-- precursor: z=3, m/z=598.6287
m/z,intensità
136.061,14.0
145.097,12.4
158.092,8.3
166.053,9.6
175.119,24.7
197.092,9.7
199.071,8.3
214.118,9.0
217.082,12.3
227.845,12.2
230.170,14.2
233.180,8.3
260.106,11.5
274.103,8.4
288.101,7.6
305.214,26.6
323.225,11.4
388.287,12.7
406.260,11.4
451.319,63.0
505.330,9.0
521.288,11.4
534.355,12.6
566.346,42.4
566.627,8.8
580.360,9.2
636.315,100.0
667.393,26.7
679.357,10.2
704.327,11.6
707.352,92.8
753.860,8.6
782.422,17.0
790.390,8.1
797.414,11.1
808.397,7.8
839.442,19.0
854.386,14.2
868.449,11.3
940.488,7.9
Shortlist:
1) (tmtpro)-SEDAM(ox)TGDTDK(tmtpro), 0.99
PTMs: a TMTpro tag on the N-terminus, oxidation on M5 and a TMTpro tag on K11; Chemical formula: C60[13C]14H122N14[15N]4O30S; Precursor mass error: -0.2 ppm; Share of listed intensity explained: 64%; Backbone bonds with an ion: 9 of 10; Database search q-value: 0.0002; Stretches of unproven order: S1-E2
Explained peaks: internal-DT-H2O 199.071 | internal-DT 217.082 | internal-TGD 274.103 | cleaved tag 305.214 | y1 451.319 | b2 521.288 | y2 566.346 | b3 636.315 | y3 667.393 | a4 679.357 | b4 707.352 | y4 782.422 | b5-CH4SO 790.390 | y5 839.442 | b5 854.386 | y6 940.488

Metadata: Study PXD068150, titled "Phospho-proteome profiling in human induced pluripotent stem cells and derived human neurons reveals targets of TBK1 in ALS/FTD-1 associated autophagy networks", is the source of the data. The biological source of the sample is Homo sapiens. Sample details: method: TMTpro 18-plex, Orbitrap HCD MS2. Peptides were generated by digestion with trypsin. The experiment used HCD for fragmentation.